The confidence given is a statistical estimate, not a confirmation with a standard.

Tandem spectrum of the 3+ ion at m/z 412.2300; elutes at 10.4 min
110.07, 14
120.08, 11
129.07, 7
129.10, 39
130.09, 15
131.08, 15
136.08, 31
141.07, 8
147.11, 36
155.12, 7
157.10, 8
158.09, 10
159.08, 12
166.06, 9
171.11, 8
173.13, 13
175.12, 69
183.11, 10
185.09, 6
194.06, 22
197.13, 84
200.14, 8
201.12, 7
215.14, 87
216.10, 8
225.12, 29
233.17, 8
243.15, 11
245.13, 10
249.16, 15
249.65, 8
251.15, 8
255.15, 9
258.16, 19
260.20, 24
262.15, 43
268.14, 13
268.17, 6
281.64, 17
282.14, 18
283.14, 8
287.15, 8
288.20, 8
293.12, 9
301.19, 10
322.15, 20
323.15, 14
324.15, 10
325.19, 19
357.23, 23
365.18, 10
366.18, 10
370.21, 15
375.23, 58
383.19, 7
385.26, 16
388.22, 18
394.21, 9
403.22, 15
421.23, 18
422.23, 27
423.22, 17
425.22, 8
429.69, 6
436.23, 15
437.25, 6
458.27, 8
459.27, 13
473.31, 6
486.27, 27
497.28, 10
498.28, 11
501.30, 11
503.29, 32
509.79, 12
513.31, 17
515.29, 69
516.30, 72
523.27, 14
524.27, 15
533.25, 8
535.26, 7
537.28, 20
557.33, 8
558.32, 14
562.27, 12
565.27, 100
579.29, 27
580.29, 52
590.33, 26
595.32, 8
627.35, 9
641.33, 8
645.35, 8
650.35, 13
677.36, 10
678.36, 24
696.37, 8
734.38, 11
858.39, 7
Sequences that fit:
1. KATSLGSSQLSR - firm
PTMs: none | Formula: C50H91N17O19 | Mass error: +0.4 ppm | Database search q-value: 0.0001 | Observed mass: 1233.668 Da | Order not shown by the fragments: K1-A2
Annotated peaks: 175.12 is y1; 375.23 is y3; 262.15 is y2; 503.29 is y4; 486.27 is y4-NH3; 590.33 is y5; 357.23 is y3-H2O; 388.22 is b4; 370.21 is b4-H2O; 558.32 is b6; 734.38 is y7; 243.15 is y4-H2O 2+; 501.30 is b5; 183.11 is b2-NH3; 158.09 is y1-NH3; 301.19 is b3; 677.36 is y6; 245.13 is y2-NH3; 627.35 is b7-H2O; 200.14 is b2; 645.35 is b7; 251.15 is b5 2+; 287.15 is y5-NH3 2+; 473.31 is a5

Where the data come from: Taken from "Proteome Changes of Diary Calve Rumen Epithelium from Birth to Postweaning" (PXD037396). Derived from Bos taurus. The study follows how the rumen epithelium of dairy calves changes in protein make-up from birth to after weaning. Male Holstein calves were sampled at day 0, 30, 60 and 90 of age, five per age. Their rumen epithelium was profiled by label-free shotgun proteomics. Recorded for this sample: strain: Holstein; material: rumen epithelium. The proteins underwent trypsin digestion. Fragmentation was carried out by HCD, with Q Exactive HF as the instrument.